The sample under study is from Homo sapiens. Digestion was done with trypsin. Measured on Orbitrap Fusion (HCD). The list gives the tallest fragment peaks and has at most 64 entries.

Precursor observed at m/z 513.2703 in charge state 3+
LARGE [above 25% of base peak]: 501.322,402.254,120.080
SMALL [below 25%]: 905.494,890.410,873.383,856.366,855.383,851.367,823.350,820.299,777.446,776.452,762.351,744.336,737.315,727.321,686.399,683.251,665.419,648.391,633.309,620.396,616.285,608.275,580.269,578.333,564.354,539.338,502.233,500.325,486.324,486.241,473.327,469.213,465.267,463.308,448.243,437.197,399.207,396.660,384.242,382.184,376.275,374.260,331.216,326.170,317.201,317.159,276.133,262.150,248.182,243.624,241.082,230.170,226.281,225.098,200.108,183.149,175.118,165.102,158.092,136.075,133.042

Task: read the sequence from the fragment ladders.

Since the precursor at m/z 513.2703 has charge 3+, its neutral mass is 1536.789 Da.

The y ladder begins at 19.018 (water plus a proton) and is read from the C-terminus:
y1 175.118: +156.100 = R
y2 262.150: +87.032 = S
y3 399.207: +137.057 = H
y4 486.241: +87.034 = S
y5 633.309: +147.068 = F
y6 762.351: +129.042 = E
y7 890.410: +128.059 = Q
Difference between MH+ and the last y ion: 647.39 = residues left unassigned

Reading the b ions from the N-terminus, with a proton (1.007) as the start:
b1 331.216: +330.209 = T with the terminal +229.16
b2 402.254: +71.038 = A
b3 501.322: +99.068 = V
b4 648.391: +147.069 = F
b5 776.452: +128.061 = Q
b6 905.494: +129.042 = E

We match the spectrum to (tmt)-TAVFQEFSHSR, calculated mass 1536.789 Da.

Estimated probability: 99%
Ions assigned: 175.118 -> y1 | 262.150 -> y2 | 399.207 -> y3 | 200.108 -> y3²⁺ | 486.241 -> y4 | 243.624 -> y4²⁺ | 633.309 -> y5 | 317.159 -> y5²⁺ | 762.351 -> y6 | 890.410 -> y7 | 331.216 -> b1 | 402.254 -> b2 | 501.322 -> b3 | 648.391 -> b4 | 776.452 -> b5 | 905.494 -> b6 | 158.092 -> y1-NH3 | 382.184 -> y3-NH3 | 469.213 -> y4-NH3 | 616.285 -> y5-NH3 | 744.336 -> y6-H2O | 873.383 -> y7-NH3 | 437.197 -> y7-NH3²⁺ | 384.242 -> b2-H2O | 374.260 -> a2 | 473.327 -> a3 | 620.396 -> a4 | 225.098 -> int SH | 276.133 -> int FQ | 120.080 -> imm. F | 230.170 -> tag ion